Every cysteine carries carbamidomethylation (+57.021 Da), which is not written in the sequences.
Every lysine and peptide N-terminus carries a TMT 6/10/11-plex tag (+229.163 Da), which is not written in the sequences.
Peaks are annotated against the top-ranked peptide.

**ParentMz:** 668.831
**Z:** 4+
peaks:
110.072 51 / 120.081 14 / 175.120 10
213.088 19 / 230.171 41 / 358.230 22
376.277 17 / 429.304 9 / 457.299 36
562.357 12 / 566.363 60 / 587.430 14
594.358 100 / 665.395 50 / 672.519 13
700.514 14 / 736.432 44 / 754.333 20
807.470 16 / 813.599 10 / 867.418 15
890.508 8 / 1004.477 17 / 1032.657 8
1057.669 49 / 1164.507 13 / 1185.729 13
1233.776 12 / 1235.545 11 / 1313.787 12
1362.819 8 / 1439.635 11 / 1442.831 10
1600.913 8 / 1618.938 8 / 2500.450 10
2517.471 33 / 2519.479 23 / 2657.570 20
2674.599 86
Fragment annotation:
mz,ion
175.120,y1
754.333,y6
867.418,y7
1004.477,y8
1164.507,y9
1235.545,y10
1439.635,y12
358.230,b1
457.299,b2
594.358,b3
665.395,b4
736.432,b5
807.470,b6
890.508,b7-18
429.304,a2
566.363,a3
213.088,int(PD)
110.072,imm(H)
120.081,imm(F)
230.171,intact tag
Best match: QVHAAATPDLGFACHLCGQSFR
Assignment confidence: very high, 99%
Calculated mass: 2671.2951 Da
Share of listed intensity explained: 60%
Backbone bonds with an ion: 13 of 21
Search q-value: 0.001
Order not shown by the fragments: T7-L10, G11-F12, C17-F21

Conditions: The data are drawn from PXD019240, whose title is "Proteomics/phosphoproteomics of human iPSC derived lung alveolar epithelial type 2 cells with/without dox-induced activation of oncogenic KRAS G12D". Sample source (organism): Homo sapiens. Sample details: strain: iPSC line with NKX2-1 GFP and SFTPC tdTomato reporters; material: iPSC-derived alveolar epithelial type 2 cells; genotype: doxycycline-inducible KRAS G12D in AAVS1; extract: whole proteome; tmt mix: doxycycline vs vehicle. The peptides result from digestion with trypsin. The mass spectrometer was Q Exactive HF-X. The software merged each recognised isotope cluster into one peak at charge 1.